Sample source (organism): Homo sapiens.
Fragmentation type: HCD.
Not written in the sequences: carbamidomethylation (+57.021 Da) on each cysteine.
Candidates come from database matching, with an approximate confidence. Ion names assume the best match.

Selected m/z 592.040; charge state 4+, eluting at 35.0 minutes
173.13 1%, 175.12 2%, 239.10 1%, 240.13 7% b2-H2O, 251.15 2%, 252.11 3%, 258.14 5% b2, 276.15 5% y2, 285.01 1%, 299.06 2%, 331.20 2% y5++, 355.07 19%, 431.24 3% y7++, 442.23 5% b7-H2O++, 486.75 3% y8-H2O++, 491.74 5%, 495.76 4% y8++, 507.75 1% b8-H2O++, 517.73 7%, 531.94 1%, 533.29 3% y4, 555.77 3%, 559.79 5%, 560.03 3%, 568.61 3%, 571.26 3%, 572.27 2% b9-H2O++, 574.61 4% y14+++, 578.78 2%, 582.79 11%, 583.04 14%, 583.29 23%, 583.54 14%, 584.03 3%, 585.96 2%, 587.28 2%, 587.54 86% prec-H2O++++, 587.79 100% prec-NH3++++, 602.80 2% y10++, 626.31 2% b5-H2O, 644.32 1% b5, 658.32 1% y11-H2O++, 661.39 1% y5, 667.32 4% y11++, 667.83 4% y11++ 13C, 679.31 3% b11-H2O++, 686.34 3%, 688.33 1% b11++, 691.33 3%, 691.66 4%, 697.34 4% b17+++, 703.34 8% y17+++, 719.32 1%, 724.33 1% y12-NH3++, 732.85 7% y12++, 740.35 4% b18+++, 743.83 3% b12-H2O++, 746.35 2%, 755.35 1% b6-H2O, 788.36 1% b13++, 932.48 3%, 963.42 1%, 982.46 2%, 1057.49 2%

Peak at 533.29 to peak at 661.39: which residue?
gap=128.10; residue=lysine (K); residue mass=128.09

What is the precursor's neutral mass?
2364.131 Da, found by subtracting 1.00728 from the m/z and multiplying the difference by 4.

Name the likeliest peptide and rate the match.
EKKEEEKMEVDEAEKKEEK
Confidence: strong, 90%
Other possibilities: -

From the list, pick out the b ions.
b2, b5, b11, b13, b17 and b18.